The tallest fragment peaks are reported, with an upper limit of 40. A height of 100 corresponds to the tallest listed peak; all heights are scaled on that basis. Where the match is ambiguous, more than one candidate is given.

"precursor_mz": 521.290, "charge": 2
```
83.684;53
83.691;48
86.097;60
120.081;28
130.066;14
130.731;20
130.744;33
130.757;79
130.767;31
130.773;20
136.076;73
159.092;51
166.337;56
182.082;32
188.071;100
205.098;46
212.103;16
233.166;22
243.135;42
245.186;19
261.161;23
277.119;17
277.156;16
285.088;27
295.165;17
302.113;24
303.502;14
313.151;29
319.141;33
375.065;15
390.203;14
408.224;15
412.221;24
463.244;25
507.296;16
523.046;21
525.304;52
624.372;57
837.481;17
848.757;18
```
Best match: VPNTIVVNW, fairly high, 95%
Chemical formula: C49H76N12O13
Matched intensity: 31%
Cleavages seen: 5 of 8
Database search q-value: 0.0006
Source protein: E3 SUMO-protein ligase PIAS3 (PIAS3, Q9Y6X2)
Species: Homo sapiens
Precursor neutral mass: 1040.565 Da
Fragment matches:
```
83.684;53 <none>
83.691;48 <none>
86.097;60 <imm. L/I>
120.081;28 <none>
130.066;14 <none>
130.731;20 <none>
130.744;33 <none>
130.757;79 <none>
130.767;31 <none>
130.773;20 <none>
136.076;73 <none>
159.092;51 <imm. W>
166.337;56 <none>
182.082;32 <none>
188.071;100 <none>
205.098;46 <y1+>
212.103;16 <none>
233.166;22 <none>
243.135;42 <none>
245.186;19 <none>
261.161;23 <none>
277.119;17 <none>
277.156;16 <none>
285.088;27 <none>
295.165;17 <none>
302.113;24 <y2-NH3+>
303.502;14 <none>
313.151;29 <PNT internal>
319.141;33 <y2+>
375.065;15 <none>
390.203;14 <none>
408.224;15 <none>
412.221;24 <b4+>
463.244;25 <none>
507.296;16 <b5-H2O+>
523.046;21 <none>
525.304;52 <b5+>
624.372;57 <b6+>
837.481;17 <b8+>
848.757;18 <none>
```

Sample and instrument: The biological material was derived from Homo sapiens. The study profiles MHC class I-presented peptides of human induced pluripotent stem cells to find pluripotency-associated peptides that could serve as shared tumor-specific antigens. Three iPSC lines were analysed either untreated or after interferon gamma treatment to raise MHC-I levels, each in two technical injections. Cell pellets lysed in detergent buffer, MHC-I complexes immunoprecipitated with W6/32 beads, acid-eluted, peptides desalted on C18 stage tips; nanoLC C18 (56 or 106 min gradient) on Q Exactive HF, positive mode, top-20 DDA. These peptides were analyzed without prior protease digestion. Spectra were acquired on Q Exactive HF.